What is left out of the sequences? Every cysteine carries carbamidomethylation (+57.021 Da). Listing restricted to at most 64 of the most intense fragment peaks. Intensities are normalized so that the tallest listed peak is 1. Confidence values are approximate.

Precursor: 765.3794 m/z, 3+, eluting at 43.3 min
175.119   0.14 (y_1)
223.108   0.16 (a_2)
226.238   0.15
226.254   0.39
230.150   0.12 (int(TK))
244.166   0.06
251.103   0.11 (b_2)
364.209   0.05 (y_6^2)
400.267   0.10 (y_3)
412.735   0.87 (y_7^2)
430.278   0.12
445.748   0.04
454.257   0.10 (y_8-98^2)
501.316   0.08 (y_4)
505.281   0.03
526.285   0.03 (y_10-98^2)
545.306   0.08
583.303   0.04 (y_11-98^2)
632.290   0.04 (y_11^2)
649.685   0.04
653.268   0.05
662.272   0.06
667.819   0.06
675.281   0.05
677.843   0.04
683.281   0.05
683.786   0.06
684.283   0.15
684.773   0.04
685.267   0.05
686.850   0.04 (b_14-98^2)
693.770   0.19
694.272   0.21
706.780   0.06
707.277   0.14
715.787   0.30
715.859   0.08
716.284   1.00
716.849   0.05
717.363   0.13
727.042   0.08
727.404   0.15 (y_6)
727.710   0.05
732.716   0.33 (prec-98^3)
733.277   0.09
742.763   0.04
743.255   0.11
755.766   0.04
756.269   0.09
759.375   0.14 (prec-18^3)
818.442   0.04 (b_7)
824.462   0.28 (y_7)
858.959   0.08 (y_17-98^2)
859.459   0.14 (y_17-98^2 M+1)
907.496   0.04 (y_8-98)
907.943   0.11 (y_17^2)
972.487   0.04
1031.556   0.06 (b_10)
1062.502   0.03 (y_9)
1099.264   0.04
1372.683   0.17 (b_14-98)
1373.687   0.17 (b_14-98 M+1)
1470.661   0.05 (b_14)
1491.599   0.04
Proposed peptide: SYTKPLQAAANSGT(ph)PPETPKR
Conf.: good
Competing matches: none
Mods: phosphorylation on T14 | Calculated monoisotopic mass: 2293.1104 Da | Precursor mass error: +2.6 ppm | Share of listed intensity explained: 46% | Cleavages seen: 10 of 20 | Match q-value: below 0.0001 | Precursor neutral mass: 2293.116 Da

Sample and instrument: Source species: Arabidopsis thaliana. The sample: strain: Col-0; genotype: wild type; material: root; treatment: abscisic acid (ABA); dose: 50 µM; time: 0 min; extract: phosphopeptide enrichment (HAMMOC). Protease for the digest: trypsin. Instrument: Q Exactive (fragmentation by HCD).